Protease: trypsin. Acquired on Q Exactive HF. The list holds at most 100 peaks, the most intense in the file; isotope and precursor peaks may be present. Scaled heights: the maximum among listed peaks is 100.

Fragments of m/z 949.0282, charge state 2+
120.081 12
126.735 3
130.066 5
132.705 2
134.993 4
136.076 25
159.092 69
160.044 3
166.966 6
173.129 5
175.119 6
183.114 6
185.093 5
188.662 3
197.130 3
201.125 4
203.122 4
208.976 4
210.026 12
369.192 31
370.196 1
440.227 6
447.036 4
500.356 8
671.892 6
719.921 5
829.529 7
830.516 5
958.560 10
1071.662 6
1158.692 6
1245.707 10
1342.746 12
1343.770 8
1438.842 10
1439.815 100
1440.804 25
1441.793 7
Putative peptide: VTWAPPSSIELTN[+0.9840]LLVR (confidence 0.95)
Formula: C87H141N21O26
Calculated monoisotopic mass: 1896.0357 Da
Mass error: +3.3 ppm
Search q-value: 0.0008
Observed mass: 1896.042 Da
Fragment matches: 159.092 imm. W, 173.129 a2, 175.119 y1, 183.114 b2-H2O, 185.093 int(PS), 201.125 b2, 369.192 b3-H2O, 370.196 b3-H2O 13C, 440.227 b4-H2O, 500.356 y4, 671.892 y12 2+, 829.529 y7, 958.560 y8, 1071.662 y9, 1158.692 y10, 1245.707 y11, 1342.746 y12, 1439.815 y13